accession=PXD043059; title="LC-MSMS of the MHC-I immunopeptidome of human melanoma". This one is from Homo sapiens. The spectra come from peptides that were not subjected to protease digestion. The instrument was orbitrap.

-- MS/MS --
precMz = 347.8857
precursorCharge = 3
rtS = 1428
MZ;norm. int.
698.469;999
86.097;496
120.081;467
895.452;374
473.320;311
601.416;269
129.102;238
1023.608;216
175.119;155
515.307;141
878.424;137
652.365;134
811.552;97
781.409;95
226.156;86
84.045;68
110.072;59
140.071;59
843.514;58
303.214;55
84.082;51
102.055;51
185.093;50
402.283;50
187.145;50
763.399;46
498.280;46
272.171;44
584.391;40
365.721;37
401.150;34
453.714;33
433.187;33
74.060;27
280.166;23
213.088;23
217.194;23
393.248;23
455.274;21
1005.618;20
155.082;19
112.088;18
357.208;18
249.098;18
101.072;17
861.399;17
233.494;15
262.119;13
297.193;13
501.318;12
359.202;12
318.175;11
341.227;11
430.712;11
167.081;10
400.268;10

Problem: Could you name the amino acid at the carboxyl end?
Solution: Arginine, R.

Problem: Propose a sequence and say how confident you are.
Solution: ETLPKAVKR
Reliability: high

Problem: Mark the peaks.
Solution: 175.119 [y1 +R], 303.214 [y2 +K], 402.283 [y3 +V], 473.320 [y4 +A], 601.416 [y5 +K], 698.469 [y6 +P], 233.494 [y6+++], 811.552 [y7 +L], 584.391 [y5-NH3], 341.227 [y6-NH3++], 213.088 [b2-H2O], 102.055 [a1], 226.156 [int(PK)], 297.193 [int(PKA)], 74.060 [immonium T], 84.045 [immonium E-H2O], 84.082 [immonium K-NH3], 86.097 [immonium L/I], 112.088 [immonium R-NH3]